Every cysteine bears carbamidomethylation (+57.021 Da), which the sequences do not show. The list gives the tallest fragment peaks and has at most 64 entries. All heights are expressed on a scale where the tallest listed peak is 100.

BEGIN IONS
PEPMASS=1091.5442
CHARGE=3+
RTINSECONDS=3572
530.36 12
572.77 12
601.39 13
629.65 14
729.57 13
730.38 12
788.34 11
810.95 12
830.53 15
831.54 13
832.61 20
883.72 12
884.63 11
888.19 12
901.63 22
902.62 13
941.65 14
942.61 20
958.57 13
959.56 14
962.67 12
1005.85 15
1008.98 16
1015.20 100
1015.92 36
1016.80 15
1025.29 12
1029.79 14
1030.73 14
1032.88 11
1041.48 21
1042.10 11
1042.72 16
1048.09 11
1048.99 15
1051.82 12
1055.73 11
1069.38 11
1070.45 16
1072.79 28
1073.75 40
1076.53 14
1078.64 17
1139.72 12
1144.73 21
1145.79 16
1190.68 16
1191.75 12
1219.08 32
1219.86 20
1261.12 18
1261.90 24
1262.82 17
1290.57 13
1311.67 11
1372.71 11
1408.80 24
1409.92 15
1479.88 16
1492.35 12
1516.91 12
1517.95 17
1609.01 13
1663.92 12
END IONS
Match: LDLASYRELEAFAQ(+0.98)FGSDLDQATQAKLNR via the M+1 peak
Reliability: favoured
Alternative assignments: LDLASYRELEAFAQFGSDLDQATQAKLNR via the M+2 peak (outside chance)
The 1 Da shift has two readings: isotope or deamidation.
Organism: Bacillus subtilis
Precursor neutral mass: 3271.611 Da (M+1 peak)
Fragment ions (best match): 530.36 is y4; 601.39 is y5; 629.65 is y11++; 729.57 is y6; 830.53 is y7; 832.61 is y15++; 901.63 is y8; 902.62 is y8 13C; 941.65 is b17-H2O++; 1015.20 is y27+++; 1029.79 is y9; 1041.48 is y19++; 1055.73 is b19-H2O++; 1144.73 is y10; 1145.79 is y10 13C; 1190.68 is b10; 1191.75 is b10 13C; 1372.71 is y12; 1408.80 is b12; 1409.92 is b12 13C; 1479.88 is b13; 1492.35 is b27++; 1516.91 is y14; 1609.01 is b14; 1663.92 is y15

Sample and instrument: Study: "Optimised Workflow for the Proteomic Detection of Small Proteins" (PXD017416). Sample species: Bacillus subtilis subsp. subtilis str. 168. The sample: strain: 168 trp+; material: cells (intracellular proteins); extract: Arg-C digest; method: LTQ Orbitrap Elite, CID. For these spectra the fragmentation method was CID. Fragment masses are of low resolution, good to about 0.5 m/z.